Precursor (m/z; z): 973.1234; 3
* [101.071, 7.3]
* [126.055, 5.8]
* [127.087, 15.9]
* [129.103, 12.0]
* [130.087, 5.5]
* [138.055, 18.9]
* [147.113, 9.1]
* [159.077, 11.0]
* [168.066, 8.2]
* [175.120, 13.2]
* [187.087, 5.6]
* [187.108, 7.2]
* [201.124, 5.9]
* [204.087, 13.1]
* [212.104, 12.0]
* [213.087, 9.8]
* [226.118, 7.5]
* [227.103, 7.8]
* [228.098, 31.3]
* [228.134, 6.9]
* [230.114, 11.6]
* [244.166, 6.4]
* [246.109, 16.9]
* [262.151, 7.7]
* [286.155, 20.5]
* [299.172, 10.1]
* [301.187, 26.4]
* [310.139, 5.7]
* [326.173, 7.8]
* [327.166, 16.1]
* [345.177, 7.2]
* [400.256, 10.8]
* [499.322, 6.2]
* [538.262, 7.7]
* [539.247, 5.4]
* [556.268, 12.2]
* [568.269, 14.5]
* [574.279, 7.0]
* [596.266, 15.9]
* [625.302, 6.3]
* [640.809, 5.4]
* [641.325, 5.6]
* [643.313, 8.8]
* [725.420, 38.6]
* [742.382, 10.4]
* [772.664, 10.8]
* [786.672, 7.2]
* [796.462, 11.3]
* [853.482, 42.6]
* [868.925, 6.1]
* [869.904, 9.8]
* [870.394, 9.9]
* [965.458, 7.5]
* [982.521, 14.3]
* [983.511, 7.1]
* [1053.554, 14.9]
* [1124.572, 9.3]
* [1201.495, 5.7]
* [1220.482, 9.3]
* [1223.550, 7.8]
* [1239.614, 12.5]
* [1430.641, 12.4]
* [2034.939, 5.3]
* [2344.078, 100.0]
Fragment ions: y1 at 147.113 | y2 at 244.166 | y3 at 301.187 | y4 at 400.256 | y5 at 499.322 | y7 at 725.420 | y8 at 796.462 | y9 at 853.482 | y10 at 982.521 | y11 at 1053.554 | y13 at 1239.614 | y20 at 2034.939 | y23 at 2344.078 | b2 at 159.077 | b3 at 246.109 | b4 at 345.177 | b6 at 574.279 | y1-18 at 129.103 | y1-17 at 130.087 | b3-18 at 228.098 | b4-18 at 327.166 | b6-18 at 556.268 | internal SV at 187.108 | internal QT-18 at 212.104 | internal PD at 213.087 | internal GAP at 226.118 | internal PE at 227.103 | internal VQ at 228.134 | internal QT at 230.114 | internal PPD at 310.139 | internal PDL at 326.173 | immonium Q at 101.071
First choice: TGSVQTPPDLESSEEVDAAEGAPEVVGPK plus a sodium ion in place of a proton (+21.982 Da), site not determined (90%)
Protein match: Protein ITPRID2 (ITPRID2, P28290)
Residues: 1163-1191
Species: Homo sapiens
Measured neutral mass: 2916.348 Da

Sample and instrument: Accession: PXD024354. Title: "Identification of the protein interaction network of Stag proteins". Sample origin: Homo sapiens. The sample: strain: HCT116 RAD21-mAID-mClover OsTIR1; material: chromatin-bound protein immunoprecipitate. Protease for the digest: trypsin. Which instrument? Q Exactive. Charge deconvolution was applied to those fragments whose charge was readable.